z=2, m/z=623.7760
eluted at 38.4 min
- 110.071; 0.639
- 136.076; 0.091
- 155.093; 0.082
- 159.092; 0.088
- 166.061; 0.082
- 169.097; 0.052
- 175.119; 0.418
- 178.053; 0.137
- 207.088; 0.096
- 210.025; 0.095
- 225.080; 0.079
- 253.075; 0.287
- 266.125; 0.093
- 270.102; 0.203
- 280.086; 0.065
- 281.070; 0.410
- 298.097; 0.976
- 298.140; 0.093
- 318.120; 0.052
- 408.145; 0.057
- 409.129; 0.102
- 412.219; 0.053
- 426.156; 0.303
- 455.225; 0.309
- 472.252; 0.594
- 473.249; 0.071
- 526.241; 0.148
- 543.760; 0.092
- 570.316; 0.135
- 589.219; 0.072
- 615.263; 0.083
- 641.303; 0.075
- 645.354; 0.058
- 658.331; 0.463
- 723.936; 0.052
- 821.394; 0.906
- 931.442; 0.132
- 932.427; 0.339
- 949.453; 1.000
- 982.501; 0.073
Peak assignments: y1 = 175.119; y4 = 472.252; y5 = 658.331; y6 = 821.394; y7 = 949.453; y8++ = 543.760; b2 = 298.097; b3 = 426.156; b4 = 589.219; y4-NH3 = 455.225; y5-NH3 = 641.303; y7-H2O = 931.442; y7-NH3 = 932.427; b2-H2O = 280.086; b3-H2O = 408.145; b3-NH3 = 409.129; a2 = 270.102; prec-NH3++ = 615.263; int PA = 169.097; int HQ = 266.125; int PAE = 298.140; H immonium = 110.071; Y immonium = 136.076; W immonium = 159.092
Shortlist: {"C[Carbamidomethyl]HQYWPAER": "almost certain, 99%"}
Molecular formula: C55H75N17O15S | Error: +2.0 ppm | Explained intensity: 79% | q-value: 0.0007 | Measured neutral mass: 1245.537 Da | Order taken from the database: P6-E8

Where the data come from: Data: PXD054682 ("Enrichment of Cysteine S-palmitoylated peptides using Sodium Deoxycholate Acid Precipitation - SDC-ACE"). The study's record names Acyrthosiphon pisum and Mus musculus. The sample was digested using trypsin. Frag. method: HCD.